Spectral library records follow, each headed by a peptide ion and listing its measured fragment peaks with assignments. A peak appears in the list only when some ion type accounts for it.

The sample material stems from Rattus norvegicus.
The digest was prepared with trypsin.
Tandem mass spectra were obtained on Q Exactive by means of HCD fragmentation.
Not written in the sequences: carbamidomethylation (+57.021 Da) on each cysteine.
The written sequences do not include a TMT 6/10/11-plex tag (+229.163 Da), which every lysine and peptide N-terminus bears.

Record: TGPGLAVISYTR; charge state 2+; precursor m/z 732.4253
112.087|10 [immonium R-NH3]
136.076|29 [immonium Y]
157.108|3 [y1-H2O]
158.092|14 [y1-NH3]
175.119|68 [y1]
201.123|4 [int. IS]
212.103|3 [int. GPG]
223.108|4 [int. SY-CO]
230.170|100 [whole tag]
237.123|3 [int. YT-CO]
251.103|5 [int. SY]
259.140|26 [y2-NH3]
265.118|5 [int. YT]
276.166|9 [y2]
303.223|31 [a1]
331.218|47 [b1]
339.202|7 [int. PGLA]
360.245|6 [a2]
370.229|4 [b2-H2O]
388.239|31 [b2]
396.224|3 [y7-H2O^2]
422.203|9 [y3-NH3]
438.271|7 [int. PGLAV]
439.230|9 [y3]
509.234|6 [y4-NH3]
526.262|13 [y4]
542.313|19 [b4]
627.402|21 [a5]
639.343|11 [y5]
655.397|35 [b5]
698.438|6 [a6]
723.419|35 [precursor-H2O^2]
726.434|78 [b6]
738.413|12 [y6]
797.510|7 [a7]
809.449|19 [y7]
825.503|65 [b7]
922.535|5 [y8]
938.586|24 [b8]
979.553|9 [y9]
1007.608|13 [b9-H2O]
1025.617|19 [b9]
1058.596|3 [y10-H2O]
1076.609|35 [y10]
1115.621|5 [y11-H2O]
1116.604|4 [y11-NH3]
1133.631|66 [y11]
1170.669|6 [b10-H2O]
1188.681|4 [b10]
Certainty: near certain, 99%